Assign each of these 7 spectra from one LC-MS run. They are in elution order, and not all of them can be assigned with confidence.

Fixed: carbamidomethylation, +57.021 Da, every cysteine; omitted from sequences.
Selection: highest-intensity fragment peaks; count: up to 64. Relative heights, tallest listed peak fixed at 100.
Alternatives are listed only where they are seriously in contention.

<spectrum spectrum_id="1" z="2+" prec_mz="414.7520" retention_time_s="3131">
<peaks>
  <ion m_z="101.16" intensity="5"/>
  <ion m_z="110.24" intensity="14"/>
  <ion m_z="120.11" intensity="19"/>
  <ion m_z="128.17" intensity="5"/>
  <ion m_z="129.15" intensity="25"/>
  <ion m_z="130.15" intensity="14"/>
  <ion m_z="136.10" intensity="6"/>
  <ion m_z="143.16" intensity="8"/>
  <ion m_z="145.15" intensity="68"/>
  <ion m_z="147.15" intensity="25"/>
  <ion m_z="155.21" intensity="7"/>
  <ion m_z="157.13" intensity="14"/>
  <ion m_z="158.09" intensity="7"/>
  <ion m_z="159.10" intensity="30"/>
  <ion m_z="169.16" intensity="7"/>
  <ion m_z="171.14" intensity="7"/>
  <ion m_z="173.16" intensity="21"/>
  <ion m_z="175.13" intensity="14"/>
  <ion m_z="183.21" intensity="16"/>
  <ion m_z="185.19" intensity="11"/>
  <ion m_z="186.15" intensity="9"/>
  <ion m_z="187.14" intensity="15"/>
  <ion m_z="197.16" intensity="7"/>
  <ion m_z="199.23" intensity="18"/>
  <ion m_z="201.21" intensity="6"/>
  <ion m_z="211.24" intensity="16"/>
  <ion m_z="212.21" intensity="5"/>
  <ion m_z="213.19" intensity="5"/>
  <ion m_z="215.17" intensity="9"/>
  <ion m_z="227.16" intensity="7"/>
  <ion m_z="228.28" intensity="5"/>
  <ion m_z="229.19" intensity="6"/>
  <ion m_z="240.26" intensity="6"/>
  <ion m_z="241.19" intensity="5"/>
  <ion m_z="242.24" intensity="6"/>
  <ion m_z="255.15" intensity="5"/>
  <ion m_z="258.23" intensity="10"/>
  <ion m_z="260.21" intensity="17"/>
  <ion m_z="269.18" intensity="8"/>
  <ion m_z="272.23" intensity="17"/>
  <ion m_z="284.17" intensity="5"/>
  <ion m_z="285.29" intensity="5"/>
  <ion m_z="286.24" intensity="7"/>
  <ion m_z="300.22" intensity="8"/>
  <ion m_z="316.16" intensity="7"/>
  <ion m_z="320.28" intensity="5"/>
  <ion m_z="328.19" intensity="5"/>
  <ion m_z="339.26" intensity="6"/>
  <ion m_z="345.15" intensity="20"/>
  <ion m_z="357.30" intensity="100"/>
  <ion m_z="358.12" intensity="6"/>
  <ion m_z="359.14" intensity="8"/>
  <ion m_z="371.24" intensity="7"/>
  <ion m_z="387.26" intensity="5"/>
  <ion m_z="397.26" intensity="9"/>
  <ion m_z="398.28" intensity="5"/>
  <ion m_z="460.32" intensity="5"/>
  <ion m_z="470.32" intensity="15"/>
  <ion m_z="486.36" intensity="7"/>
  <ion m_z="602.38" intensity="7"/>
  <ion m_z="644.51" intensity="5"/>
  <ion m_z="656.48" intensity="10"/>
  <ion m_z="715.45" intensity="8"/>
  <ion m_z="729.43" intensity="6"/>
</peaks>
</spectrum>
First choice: TAWIPLK
ID confidence: 85%
Runners-up: something else [15%]
Mods: none | Stretches of unproven order: T1-A2
What each peak is: y1-H2O at 129.15 | a2 at 145.15 | y1 at 147.15 | b2-H2O at 155.21 | immonium W at 159.10 | b2 at 173.16 | y2-H2O at 242.24 | y2 at 260.21 | y3-H2O at 339.26 | y3 at 357.30 | y3 isotope at 358.12 | b3 at 359.14 | y4 at 470.32 | y5 at 656.48

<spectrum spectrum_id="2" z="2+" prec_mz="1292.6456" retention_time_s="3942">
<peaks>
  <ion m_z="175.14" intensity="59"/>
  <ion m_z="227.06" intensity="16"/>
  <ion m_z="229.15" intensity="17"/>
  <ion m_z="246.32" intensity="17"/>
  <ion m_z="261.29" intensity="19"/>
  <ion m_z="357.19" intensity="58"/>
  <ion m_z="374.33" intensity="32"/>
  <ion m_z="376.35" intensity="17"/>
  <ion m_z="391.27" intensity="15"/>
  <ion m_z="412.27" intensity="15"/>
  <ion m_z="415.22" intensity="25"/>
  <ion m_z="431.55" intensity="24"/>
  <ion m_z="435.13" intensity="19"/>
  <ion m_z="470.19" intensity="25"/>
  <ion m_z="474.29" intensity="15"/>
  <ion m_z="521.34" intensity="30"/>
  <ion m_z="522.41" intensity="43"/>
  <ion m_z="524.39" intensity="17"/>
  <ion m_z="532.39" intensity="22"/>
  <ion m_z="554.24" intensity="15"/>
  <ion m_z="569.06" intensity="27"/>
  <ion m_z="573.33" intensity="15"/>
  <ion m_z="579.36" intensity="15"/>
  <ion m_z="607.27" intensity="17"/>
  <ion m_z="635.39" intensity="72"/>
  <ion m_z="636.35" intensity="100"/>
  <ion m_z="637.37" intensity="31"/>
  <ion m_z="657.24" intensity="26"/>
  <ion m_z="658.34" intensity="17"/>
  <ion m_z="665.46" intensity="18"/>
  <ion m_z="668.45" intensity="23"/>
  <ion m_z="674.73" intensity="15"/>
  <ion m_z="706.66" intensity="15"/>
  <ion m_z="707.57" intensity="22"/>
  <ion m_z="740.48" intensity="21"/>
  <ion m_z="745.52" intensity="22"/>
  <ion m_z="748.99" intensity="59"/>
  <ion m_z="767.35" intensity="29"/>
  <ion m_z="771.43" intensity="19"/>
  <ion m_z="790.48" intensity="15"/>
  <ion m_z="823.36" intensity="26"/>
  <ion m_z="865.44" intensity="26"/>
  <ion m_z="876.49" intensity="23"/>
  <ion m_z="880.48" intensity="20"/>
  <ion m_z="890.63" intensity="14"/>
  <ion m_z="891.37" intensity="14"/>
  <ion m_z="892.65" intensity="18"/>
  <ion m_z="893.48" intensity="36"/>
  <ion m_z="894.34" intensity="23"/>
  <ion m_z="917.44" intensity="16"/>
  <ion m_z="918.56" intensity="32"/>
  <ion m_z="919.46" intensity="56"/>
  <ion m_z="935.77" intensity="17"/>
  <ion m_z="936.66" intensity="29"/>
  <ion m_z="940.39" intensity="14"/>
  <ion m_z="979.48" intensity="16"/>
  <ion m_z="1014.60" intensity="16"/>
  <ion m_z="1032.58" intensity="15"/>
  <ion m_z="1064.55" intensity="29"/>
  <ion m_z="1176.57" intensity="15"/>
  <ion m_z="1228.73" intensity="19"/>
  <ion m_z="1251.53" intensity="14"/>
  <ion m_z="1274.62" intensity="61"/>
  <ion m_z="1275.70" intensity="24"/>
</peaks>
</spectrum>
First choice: QLNMLEAM[+15.9949]NIYVNVVEQGSFIR
ID confidence: 35%
Runners-up: LIGSQFDRNAQYTLVLENAEM[+15.9949]R [10%]; QLNM[+15.9949]LEAMNIYVNVVEQGSFIR [5%]; something else [50%]
What each peak is under the best match: y1 at 175.14 | y3 at 435.13 | b4-NH3 at 470.19 | y4 at 522.41 | y5 at 579.36 | y6 at 707.57 | y8-H2O at 917.44 | a8 or y16-H2O^2 at 919.46 | y21^2 at 1228.73

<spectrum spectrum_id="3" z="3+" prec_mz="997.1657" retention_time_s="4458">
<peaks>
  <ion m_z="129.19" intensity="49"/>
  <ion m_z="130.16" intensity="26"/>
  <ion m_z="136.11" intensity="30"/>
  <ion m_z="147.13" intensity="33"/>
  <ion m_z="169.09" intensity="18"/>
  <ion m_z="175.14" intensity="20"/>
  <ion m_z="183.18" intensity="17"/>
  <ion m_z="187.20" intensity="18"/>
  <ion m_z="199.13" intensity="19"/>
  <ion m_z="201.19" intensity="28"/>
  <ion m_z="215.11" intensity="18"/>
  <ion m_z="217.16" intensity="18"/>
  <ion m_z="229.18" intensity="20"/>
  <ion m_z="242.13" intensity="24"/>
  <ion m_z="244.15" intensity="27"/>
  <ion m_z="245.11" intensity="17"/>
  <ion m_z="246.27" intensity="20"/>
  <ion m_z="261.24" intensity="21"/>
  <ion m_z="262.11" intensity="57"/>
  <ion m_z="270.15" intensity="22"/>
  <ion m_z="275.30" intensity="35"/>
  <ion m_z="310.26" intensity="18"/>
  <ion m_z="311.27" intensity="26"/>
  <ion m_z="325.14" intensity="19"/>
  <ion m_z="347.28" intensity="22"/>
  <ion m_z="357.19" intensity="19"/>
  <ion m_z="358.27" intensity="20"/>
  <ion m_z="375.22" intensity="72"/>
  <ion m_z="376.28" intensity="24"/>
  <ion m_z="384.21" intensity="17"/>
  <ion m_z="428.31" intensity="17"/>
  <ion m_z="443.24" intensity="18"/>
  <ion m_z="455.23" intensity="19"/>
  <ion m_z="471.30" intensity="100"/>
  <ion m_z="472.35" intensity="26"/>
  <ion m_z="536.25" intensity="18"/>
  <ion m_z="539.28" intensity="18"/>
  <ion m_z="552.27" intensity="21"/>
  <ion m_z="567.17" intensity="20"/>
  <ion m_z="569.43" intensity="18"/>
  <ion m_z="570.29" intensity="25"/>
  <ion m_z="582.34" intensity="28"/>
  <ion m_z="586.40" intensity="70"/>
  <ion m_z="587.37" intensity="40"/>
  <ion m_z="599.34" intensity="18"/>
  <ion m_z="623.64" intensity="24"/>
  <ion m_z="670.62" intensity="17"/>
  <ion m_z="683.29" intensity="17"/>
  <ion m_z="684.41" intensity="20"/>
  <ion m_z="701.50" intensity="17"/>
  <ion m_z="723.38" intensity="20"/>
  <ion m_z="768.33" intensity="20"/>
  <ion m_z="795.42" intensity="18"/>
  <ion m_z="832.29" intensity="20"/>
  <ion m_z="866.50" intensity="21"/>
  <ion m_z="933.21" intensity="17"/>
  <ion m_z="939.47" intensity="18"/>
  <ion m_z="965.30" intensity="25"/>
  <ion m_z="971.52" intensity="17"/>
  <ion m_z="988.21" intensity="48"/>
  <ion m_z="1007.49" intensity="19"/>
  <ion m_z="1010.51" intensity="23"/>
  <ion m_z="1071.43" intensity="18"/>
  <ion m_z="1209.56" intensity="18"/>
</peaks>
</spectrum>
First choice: none found

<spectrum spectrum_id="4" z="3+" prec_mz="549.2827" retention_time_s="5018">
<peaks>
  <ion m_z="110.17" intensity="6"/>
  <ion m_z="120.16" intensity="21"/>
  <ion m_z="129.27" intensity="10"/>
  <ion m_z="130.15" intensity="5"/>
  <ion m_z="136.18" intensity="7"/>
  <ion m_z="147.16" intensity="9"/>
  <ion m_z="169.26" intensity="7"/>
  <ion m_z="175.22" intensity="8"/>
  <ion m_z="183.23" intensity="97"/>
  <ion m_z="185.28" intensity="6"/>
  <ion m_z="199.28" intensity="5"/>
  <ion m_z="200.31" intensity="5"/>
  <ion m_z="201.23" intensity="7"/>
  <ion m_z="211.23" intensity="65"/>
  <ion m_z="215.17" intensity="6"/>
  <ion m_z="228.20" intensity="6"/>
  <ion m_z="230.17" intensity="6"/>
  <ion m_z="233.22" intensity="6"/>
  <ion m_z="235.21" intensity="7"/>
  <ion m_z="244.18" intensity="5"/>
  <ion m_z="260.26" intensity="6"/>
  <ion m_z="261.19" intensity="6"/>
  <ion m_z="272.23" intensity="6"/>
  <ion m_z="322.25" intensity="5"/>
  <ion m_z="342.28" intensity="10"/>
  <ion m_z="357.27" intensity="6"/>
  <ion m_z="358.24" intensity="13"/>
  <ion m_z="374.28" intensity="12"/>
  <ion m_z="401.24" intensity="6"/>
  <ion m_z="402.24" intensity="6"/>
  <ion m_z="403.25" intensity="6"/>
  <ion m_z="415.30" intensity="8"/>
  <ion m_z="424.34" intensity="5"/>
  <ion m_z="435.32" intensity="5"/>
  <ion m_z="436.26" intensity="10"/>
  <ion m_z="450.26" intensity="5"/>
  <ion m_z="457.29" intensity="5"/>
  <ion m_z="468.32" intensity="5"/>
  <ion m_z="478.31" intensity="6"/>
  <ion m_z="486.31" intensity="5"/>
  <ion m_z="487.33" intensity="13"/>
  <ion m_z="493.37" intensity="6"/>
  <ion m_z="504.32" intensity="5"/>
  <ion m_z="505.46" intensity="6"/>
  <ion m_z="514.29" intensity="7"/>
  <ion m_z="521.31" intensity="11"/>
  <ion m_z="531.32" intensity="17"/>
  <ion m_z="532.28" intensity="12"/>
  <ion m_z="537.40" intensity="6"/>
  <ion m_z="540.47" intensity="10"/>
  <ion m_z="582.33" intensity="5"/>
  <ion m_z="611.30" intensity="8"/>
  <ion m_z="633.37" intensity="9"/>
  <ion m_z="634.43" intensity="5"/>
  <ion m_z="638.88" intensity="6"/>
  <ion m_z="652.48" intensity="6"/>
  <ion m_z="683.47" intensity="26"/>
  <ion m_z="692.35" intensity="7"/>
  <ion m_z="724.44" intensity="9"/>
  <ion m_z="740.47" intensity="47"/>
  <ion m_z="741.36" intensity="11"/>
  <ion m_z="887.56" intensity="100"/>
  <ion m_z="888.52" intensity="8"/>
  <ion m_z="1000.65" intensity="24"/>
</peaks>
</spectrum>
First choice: unassigned

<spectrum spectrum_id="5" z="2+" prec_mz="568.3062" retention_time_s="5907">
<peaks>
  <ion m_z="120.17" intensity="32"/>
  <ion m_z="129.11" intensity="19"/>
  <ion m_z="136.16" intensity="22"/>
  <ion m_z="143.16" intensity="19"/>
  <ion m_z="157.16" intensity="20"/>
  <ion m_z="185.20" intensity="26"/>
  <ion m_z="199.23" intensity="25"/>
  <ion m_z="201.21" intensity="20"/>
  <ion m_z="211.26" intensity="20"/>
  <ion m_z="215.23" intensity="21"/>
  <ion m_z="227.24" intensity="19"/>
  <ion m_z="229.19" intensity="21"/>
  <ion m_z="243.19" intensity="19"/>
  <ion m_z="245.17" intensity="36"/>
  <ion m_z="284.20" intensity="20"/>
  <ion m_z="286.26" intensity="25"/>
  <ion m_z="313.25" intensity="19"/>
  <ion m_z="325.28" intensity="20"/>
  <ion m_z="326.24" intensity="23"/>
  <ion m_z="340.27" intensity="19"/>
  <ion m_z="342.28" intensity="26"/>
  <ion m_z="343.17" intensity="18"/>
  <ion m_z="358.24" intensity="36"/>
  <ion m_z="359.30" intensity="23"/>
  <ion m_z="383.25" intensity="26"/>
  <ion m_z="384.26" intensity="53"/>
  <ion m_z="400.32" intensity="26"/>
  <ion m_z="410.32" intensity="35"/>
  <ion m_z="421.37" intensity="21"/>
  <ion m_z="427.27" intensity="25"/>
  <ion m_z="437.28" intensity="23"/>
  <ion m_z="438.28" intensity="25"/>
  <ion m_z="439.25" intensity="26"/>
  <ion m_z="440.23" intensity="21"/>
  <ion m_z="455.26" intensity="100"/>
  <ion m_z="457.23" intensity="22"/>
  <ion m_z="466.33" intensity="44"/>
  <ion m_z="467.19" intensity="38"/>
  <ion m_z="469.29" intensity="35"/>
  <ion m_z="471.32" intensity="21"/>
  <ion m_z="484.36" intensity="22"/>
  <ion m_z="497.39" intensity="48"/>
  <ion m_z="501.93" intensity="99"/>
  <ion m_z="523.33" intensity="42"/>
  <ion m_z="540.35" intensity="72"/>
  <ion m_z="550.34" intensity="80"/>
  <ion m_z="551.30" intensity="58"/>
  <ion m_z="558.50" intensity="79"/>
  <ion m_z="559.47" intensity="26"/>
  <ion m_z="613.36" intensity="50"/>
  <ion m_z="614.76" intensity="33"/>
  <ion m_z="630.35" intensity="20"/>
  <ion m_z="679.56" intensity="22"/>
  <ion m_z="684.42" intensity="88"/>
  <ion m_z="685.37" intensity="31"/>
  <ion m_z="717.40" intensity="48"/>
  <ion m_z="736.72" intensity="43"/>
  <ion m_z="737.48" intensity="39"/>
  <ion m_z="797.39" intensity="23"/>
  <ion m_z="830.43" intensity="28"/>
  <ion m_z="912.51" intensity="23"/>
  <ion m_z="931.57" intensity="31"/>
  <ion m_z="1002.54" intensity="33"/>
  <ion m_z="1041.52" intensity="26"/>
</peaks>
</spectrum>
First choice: no reliable match

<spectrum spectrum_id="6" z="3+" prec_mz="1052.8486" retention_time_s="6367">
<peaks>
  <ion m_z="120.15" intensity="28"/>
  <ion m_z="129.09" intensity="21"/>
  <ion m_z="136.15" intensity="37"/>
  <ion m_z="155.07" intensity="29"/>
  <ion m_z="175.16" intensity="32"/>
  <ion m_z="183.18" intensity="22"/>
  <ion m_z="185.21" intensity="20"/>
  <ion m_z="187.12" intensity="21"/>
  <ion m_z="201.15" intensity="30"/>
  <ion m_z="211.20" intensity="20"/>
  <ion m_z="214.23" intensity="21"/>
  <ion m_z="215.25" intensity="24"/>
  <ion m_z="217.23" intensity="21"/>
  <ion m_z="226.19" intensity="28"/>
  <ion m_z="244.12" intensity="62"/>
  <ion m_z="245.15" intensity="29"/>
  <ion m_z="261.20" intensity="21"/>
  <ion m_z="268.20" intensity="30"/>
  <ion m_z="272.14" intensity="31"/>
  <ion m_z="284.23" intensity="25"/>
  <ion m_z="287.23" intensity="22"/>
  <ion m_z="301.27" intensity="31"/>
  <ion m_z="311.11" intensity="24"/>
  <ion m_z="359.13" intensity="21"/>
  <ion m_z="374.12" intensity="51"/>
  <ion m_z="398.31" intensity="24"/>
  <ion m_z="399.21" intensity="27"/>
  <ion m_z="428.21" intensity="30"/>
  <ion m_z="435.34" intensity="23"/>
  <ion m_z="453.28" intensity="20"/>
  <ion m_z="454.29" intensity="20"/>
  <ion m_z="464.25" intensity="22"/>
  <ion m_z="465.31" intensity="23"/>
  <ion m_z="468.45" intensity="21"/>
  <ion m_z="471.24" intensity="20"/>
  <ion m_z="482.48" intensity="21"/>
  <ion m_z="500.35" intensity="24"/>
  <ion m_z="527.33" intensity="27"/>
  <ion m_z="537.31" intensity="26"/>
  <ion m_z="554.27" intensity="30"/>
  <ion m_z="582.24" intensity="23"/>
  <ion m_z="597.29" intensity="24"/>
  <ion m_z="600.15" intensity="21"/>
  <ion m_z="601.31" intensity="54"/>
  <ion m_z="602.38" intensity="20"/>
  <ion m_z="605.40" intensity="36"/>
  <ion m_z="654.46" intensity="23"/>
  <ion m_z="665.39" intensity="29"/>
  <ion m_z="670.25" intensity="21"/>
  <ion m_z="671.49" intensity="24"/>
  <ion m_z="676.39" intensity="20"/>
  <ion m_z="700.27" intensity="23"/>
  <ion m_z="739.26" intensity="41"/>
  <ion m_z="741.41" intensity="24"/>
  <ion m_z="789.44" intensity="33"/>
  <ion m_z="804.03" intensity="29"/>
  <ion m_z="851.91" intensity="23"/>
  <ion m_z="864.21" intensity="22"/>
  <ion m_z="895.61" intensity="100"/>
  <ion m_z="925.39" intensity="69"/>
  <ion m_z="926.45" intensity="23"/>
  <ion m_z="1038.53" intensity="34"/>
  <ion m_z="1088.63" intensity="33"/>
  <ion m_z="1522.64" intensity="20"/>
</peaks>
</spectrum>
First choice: no confident match

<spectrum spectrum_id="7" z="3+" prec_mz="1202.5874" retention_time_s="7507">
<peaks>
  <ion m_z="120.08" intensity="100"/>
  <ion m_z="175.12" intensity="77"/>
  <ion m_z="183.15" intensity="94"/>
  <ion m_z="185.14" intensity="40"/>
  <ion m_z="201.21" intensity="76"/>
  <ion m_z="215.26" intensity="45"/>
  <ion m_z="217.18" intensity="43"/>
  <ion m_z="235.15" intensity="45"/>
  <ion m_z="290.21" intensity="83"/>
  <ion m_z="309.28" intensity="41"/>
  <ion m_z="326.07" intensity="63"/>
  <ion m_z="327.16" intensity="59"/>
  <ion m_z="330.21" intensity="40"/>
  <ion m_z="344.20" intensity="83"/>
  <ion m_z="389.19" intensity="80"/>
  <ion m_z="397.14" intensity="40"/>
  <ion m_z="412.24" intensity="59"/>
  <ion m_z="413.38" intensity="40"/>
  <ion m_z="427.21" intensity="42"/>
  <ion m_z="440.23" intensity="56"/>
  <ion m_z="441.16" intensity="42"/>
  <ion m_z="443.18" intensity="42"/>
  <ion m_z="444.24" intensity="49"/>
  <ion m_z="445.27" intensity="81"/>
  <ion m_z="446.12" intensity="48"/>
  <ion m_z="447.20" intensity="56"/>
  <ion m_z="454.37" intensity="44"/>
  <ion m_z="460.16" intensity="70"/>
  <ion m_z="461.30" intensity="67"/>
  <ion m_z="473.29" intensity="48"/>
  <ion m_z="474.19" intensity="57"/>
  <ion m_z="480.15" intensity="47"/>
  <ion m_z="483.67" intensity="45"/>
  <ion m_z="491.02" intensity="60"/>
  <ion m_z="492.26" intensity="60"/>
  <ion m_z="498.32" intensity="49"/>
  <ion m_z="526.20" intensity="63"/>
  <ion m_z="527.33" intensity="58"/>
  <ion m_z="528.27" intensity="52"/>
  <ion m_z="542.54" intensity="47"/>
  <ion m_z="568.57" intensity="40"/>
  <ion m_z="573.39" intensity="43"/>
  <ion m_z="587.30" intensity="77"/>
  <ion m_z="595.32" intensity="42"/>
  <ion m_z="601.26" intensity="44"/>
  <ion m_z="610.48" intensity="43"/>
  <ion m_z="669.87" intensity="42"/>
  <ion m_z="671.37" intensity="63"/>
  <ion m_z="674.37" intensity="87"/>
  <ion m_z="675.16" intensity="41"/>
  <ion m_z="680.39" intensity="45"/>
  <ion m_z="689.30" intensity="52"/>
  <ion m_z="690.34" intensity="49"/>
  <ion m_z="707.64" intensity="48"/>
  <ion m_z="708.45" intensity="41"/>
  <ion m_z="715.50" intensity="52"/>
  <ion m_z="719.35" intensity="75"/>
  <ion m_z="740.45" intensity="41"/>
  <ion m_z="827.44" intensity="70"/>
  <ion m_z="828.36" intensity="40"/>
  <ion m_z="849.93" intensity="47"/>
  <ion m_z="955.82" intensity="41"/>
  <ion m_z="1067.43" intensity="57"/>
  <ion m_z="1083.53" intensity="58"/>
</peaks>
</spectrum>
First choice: no peptide assigned

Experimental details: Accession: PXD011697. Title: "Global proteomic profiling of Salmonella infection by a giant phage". Sample origin: Salmonella phage SPN3US. Conditions of this sample: material: cells; medium: M9CA medium with glucose. The protein sample was treated with trypsin for digestion. Mass spectrometer: Orbitrap Fusion Lumos. Low-resolution MS/MS; allow 0.5 m/z on fragment masses.